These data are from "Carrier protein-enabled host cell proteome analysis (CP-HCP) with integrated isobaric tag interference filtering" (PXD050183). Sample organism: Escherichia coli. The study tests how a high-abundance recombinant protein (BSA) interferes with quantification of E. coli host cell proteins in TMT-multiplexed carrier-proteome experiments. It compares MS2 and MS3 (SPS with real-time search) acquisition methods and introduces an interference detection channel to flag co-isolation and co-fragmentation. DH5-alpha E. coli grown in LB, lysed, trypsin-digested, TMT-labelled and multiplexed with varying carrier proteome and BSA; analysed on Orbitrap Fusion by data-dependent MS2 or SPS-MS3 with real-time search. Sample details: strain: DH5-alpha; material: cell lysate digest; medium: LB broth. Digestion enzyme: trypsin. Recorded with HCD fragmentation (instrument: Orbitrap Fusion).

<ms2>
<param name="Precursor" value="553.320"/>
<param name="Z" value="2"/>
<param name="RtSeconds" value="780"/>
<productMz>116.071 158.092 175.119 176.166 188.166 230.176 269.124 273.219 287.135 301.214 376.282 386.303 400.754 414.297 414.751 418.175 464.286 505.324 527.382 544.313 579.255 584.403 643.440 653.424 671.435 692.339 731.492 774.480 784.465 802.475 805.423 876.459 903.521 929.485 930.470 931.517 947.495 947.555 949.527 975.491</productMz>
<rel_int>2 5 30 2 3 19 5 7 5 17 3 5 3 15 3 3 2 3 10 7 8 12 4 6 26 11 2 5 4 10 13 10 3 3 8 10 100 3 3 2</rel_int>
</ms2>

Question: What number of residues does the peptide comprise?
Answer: It has 8 residues.

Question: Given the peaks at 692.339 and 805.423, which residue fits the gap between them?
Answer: Gap: 113.084 | Match: leucine or isoleucine (L/I) | Residue mass: 113.084

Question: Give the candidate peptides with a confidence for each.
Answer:
#1 (+229.16)-AILGSMER [0.99]

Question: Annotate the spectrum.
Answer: {"175.12": "y1", "579.26": "y5", "692.34": "y6", "805.42": "y7", "301.21": "b1", "414.30": "b2", "527.38": "b3", "584.40": "b4", "671.44": "b5", "802.48": "b6", "931.52": "b7", "158.09": "y1-NH3", "287.14": "y2-NH3", "418.18": "y3-NH3", "653.42": "b5-H2O", "784.47": "b6-H2O", "273.22": "a1", "386.30": "a2", "643.44": "a5", "774.48": "a6", "903.52": "a7", "544.31": "parent-H2O(2+)"}

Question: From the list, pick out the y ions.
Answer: y1, y5, y6 and y7.

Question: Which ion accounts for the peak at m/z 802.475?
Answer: m/z 802.475 is b6: the first 6 residues (AILGSM), charge 1+.